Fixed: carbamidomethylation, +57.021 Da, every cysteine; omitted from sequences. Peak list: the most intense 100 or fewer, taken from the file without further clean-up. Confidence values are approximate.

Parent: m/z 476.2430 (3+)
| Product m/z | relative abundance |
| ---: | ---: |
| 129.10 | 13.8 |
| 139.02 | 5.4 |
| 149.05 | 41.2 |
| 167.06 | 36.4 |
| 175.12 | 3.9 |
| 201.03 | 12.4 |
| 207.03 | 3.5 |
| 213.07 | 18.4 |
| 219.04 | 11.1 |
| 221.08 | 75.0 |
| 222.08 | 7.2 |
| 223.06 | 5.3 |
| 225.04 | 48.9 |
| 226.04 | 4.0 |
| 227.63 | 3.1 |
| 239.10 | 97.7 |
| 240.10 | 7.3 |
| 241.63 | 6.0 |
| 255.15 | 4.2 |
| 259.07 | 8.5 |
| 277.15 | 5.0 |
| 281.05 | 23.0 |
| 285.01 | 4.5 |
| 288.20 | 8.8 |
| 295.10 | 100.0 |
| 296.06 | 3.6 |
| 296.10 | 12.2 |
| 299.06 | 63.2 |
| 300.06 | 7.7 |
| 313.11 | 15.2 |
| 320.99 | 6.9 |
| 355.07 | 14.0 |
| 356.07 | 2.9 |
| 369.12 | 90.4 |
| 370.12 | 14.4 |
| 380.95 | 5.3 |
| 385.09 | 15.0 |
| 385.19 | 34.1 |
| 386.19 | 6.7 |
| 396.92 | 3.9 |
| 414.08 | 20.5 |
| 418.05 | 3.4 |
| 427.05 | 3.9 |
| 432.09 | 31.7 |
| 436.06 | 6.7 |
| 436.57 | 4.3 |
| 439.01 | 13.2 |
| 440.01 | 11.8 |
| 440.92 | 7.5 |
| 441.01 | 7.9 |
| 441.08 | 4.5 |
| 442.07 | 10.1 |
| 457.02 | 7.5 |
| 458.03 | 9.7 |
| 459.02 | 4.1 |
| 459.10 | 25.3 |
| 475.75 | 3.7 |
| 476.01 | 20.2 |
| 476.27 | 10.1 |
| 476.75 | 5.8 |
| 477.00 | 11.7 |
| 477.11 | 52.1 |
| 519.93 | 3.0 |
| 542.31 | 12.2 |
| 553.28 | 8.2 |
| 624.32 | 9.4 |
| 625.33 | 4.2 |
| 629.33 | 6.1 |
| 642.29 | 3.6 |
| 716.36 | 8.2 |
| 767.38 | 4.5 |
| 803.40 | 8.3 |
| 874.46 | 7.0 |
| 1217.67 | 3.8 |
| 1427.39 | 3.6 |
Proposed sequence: RNNPAASSSGNVPR
Confidence: 90%
Mods: none; Chemical formula: C56H95N23O21; Calculated monoisotopic mass: 1425.7073 Da; Precursor error: -0.1 ppm; Order not fixed by the main ion series: R1-N2, G10-P13
Identified fragments: y1 (175.12) | y5 (542.31) | y6 (629.33) | y7 (716.36) | y8 (803.40) | y12+++ (386.19) | b3 (385.19) | b4++ (241.63) | b5 (553.28) | b5++ (277.15) | b6 (624.32) | y2-NH3 (255.15) | b6 iso1 (625.33)

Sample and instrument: Conditions of this sample: organism: Nicotiana benthamiana. Enzyme used for proteolysis: trypsin. The measurements used Orbitrap Exploris 480 as the mass spectrometer and HCD for fragmentation.